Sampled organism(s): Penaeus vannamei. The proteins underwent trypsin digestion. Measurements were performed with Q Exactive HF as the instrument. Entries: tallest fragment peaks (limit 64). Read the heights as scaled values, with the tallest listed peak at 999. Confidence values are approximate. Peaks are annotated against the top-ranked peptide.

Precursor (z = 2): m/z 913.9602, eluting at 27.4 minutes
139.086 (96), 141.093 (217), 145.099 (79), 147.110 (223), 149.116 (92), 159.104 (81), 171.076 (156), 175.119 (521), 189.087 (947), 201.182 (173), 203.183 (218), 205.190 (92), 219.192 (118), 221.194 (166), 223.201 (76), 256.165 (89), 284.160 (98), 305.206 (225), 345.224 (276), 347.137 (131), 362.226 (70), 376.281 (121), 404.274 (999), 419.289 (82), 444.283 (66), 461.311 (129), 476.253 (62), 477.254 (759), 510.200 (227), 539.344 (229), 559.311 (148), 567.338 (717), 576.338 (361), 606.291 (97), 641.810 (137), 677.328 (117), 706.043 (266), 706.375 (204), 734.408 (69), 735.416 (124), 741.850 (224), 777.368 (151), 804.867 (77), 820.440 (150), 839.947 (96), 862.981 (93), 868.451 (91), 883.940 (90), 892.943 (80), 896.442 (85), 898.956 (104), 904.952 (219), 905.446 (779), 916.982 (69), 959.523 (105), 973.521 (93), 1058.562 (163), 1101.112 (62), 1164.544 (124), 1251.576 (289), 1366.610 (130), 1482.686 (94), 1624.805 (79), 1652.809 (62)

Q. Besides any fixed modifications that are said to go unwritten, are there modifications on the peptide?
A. Yes, as follows: an iTRAQ 8-plex tag on the N-terminus and carbamidomethylation on C8.

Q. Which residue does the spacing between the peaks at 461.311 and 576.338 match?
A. Subtraction gives 115.027, which matches the residue mass of aspartate (D) (115.027).

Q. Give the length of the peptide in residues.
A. Peptide length = 14 residues.

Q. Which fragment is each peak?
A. y1 +R = 175.119; y3 +AV = 345.224; y11 = 1164.544; y12 +S = 1251.576; y13 +D = 1366.610; b1 +[iTRAQ8plex]-R = 461.311; b2 +D = 576.338; b8^2 = 606.291; b9^2 +A = 641.810; b10^2 +A = 677.328; b11 +E = 1482.686; b11^2 = 741.850; b12^2 +A = 777.368; b13 +V = 1652.809; b2-17 = 559.311; a13 = 1624.805; precursor-18^2 = 904.952; precursor-17^2 = 905.446

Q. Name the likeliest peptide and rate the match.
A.
* [iTRAQ8plex]-RDSPSGFC[Carbamidomethyl]AAEAVR [99%]